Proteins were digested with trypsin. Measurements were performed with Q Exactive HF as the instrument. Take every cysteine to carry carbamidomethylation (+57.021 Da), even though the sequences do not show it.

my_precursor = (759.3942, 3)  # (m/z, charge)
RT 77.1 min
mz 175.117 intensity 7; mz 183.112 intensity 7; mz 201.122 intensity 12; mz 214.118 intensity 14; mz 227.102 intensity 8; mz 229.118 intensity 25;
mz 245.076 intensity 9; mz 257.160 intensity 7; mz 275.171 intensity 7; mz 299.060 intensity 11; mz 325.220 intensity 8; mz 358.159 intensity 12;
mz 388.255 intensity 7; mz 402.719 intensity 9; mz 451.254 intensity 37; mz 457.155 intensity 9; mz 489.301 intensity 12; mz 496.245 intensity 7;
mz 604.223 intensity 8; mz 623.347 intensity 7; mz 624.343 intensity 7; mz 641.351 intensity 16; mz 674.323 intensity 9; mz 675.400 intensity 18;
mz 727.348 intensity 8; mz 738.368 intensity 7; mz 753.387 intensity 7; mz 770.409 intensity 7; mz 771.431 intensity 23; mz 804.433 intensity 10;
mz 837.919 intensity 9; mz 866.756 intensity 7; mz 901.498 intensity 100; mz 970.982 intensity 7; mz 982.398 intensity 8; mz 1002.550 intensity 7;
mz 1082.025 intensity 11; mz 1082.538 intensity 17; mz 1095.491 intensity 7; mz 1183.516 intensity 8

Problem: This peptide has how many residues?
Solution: 20 amino acid residues.

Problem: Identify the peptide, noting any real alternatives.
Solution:
1) IDEETFPVKNTTPESVTLQK	high

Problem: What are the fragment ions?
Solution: a2 201.122, internal PE 227.102, b2 229.118, internal DE 245.076, y2-H2O 257.160, y2 275.171, internal PVK 325.220, b3 358.159, y3 388.255, y7^2+ 402.719, y8^2+ 451.254, y4 489.301, y6 675.400, p-H2O^3+ 753.387, y14^2+ 771.431, y7 804.433, y8 901.498, y9 1002.550, y19^2+ 1082.025

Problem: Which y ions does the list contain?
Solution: y2, y3, y4, y6, y7, y8, y9, y14 and y19.